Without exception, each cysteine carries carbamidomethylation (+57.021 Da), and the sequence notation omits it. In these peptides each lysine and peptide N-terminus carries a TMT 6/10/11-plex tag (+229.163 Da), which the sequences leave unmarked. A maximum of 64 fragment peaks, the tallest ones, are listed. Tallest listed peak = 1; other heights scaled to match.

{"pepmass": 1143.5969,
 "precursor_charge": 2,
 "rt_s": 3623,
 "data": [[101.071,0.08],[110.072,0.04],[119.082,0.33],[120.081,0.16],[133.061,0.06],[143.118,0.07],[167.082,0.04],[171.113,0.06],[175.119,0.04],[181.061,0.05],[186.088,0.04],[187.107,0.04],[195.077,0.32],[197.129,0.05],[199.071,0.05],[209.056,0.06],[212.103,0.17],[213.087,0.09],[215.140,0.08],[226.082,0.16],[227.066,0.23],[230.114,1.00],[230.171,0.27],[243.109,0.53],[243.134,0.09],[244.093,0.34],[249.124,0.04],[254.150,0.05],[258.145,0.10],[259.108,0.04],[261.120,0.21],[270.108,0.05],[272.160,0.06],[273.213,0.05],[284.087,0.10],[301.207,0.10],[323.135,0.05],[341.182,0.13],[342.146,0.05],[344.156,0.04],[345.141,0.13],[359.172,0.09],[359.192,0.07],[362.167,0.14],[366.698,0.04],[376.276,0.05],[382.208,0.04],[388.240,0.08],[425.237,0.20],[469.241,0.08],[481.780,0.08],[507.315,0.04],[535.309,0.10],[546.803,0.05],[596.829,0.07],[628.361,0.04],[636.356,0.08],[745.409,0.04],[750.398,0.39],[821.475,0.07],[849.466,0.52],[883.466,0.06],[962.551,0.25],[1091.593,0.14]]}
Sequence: ASFTNVIETQFTVSGLTQN, probability 99%
Modified residues: only the fixed ones; Chemical formula: C98[13C]4H161N24[15N]O34; Explained intensity: 48%; Bonds covered: 11 of 18; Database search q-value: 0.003; Source protein: Titin (Ttn, A2ASS6); Location: 28606-28624; Organism: Mus musculus; Measured neutral mass: 2285.179 Da; Termini: one end was not made by the enzyme; Order not fixed by the main ion series: T9-L16
Labelled peaks: 133.061 y1 | 261.120 y2 | 362.167 y3 | 301.207 b1 | 388.240 b2 | 535.309 b3 | 636.356 b4 | 750.398 b5 | 849.466 b6 | 962.551 b7 | 1091.593 b8 | 243.109 y2-H2O | 244.093 y2-NH3 | 344.156 y3-H2O | 345.141 y3-NH3 | 273.213 a1 | 507.315 a3 | 821.475 a6 | 254.150 int. GLT-H2O | 258.145 int. SGL | 272.160 int. GLT | 359.192 int. SGLT | 101.071 imm Q | 120.081 imm F | 230.171 intact tag

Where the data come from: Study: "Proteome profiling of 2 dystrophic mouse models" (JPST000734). The sample was prepared from Mus musculus. Conditions of this sample: strain: C57BL/6 background; material: tibialis anterior muscle; health: mixed: healthy and Duchenne muscular dystrophy models; multiplexed genotypes: wild type, mdx, mdx52 (3 mice each); fraction: IEF fraction 15. The peptides come from proteins digested with trypsin. The mass spectrometer used was Q Exactive, with HCD as the fragmentation method.